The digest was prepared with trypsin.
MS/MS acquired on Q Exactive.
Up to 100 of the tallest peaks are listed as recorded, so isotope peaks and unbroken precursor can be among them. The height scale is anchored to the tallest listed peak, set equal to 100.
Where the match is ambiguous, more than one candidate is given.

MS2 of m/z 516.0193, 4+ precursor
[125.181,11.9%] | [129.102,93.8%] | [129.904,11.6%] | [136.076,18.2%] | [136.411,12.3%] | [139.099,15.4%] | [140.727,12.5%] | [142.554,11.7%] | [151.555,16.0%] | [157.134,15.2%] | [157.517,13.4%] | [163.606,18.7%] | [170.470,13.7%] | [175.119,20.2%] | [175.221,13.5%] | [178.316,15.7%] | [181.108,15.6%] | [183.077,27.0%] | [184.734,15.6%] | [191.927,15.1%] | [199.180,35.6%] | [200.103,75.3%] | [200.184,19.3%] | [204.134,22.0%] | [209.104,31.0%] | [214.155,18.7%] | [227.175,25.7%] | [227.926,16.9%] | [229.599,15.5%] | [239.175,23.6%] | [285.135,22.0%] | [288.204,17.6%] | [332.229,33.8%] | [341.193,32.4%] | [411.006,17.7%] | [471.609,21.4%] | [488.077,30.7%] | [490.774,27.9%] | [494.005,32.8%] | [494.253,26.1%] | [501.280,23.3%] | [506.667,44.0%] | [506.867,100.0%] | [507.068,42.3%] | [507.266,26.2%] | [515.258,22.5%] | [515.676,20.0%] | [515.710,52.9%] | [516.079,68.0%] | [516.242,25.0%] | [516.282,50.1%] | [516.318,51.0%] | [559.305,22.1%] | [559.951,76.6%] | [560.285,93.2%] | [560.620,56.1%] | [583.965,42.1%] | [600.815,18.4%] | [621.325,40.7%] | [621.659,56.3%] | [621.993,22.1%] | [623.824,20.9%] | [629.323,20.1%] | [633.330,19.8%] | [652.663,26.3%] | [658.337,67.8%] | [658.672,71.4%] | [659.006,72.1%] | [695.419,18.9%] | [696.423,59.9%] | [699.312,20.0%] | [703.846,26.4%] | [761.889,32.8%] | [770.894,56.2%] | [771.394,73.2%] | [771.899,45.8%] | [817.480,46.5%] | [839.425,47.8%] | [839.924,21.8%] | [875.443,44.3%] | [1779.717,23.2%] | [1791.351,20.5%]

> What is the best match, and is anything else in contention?
AQIAHFFEHYKDLEKGK
Match probability: 0.99

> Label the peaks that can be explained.
| m/z | ion |
|---|---|
| 129.102 | y1-H2O |
| 136.076 | Imm-Y |
| 183.077 | b2-NH3 |
| 200.103 | b2 |
| 204.134 | y2 |
| 332.229 | y3 |
| 490.774 | y8^2 |
| 559.305 | y9^2 |
| 559.951 | y13^3 |
| 560.285 | y13^3 M+1 |
| 560.620 | y13^3 M+2 |
| 621.325 | y15^3 |
| 621.659 | y15^3 M+1 |
| 621.993 | y15^3 M+2 |
| 623.824 | y10^2 |
| 761.889 | y12-H2O^2 |
| 770.894 | y12^2 |
| 771.394 | y12^2 M+1 |
| 771.899 | y12^2 M+2 |
| 817.480 | y7 |
| 839.425 | y13^2 |
| 839.924 | y13^2 M+1 |

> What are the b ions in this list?
b2.

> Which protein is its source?
Inorganic pyrophosphatase (ppa, P0A7B0), residues 133 to 149.

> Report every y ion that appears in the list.
y2, y3, y7, y8, y9, y10, y12, y13 and y15.

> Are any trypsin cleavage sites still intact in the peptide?
n = 2; after K11 and K15.